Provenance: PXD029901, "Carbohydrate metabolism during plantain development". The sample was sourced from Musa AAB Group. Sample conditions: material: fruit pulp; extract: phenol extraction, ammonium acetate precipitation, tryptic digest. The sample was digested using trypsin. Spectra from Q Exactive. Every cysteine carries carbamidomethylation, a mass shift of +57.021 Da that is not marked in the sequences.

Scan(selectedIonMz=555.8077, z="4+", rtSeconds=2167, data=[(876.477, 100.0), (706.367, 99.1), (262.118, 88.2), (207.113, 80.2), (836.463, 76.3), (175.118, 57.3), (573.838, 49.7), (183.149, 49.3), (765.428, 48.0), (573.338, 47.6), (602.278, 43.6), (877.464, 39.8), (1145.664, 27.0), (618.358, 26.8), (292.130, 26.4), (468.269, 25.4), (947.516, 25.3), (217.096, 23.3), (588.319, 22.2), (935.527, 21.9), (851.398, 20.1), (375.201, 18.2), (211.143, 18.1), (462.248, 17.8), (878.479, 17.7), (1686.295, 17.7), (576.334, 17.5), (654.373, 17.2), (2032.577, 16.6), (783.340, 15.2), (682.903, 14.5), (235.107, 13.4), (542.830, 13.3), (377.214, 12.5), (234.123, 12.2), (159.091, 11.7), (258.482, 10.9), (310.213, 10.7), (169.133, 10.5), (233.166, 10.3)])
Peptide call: FNIVSKDNGVPLVAFSLKDR as its M+1 isotope - 0.60; alternatively FDIVSKDNGVPLVAFSLKDR - 0.25
The evidence is split between these peptides.
Neutral mass: 2219.202 Da (M+1 peak)
Assigned peaks, assuming the first:
m/z 175.118: y1
m/z 618.358: y5
m/z 765.428: y6
m/z 836.463: y7
m/z 935.527: y8
m/z 468.269: y8++
m/z 1145.664: y10
m/z 573.338: y10++
m/z 262.118: b2
m/z 375.201: b3
m/z 234.123: a2
m/z 310.213: internal VPL
m/z 573.838: y10++ isotope